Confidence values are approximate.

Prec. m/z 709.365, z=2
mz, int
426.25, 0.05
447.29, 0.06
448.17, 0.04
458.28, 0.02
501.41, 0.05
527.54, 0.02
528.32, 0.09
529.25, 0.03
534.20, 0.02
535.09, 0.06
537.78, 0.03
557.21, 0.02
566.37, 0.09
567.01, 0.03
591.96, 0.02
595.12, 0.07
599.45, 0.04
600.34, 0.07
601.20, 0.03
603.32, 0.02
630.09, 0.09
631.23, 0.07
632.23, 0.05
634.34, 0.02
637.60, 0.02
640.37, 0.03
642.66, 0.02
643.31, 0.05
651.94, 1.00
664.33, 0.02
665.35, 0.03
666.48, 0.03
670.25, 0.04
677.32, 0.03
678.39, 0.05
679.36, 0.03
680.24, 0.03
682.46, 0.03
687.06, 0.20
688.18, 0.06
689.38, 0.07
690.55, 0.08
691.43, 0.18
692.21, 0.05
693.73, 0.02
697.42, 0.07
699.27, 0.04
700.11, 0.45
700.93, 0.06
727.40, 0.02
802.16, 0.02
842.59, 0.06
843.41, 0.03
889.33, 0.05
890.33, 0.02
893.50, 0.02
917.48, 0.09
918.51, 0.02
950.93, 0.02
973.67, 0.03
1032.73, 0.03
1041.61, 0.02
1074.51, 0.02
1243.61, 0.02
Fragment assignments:
458.28 y4
600.34 y6
697.42 y7
917.48 y9
651.94 y12^2
889.33 b8
1243.61 b12
528.32 b10-H2O^2
700.11 precursor-H2O^2
601.20 y6 13C
890.33 b8 13C
918.51 y9 13C
Ranked matches:
1. DNRDGYPAAIGIR, 0.99
PTMs: none; Elemental formula: C60H96N20O20; Theoretical neutral mass: 1416.7110 Da; Intensity explained: 45%; Backbone bonds with an ion: 7 of 12; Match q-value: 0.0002; Source protein: Pilus assembly protein PilZ (BAE27_00540, A0A1E7YR98); Protein's organism: Acidithiobacillus caldus; Neutral mass: 1416.715 Da; Stretches of unproven order: N2-D4, G5-Y6, I10-I12

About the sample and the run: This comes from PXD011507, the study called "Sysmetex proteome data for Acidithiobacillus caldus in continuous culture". The specimen is from Acidithiobacillus caldus. The digest was prepared with trypsin. Instrument: LTQ Orbitrap Elite (fragmentation by CID). Fragments were measured at unit resolution, so match them within 0.5 m/z.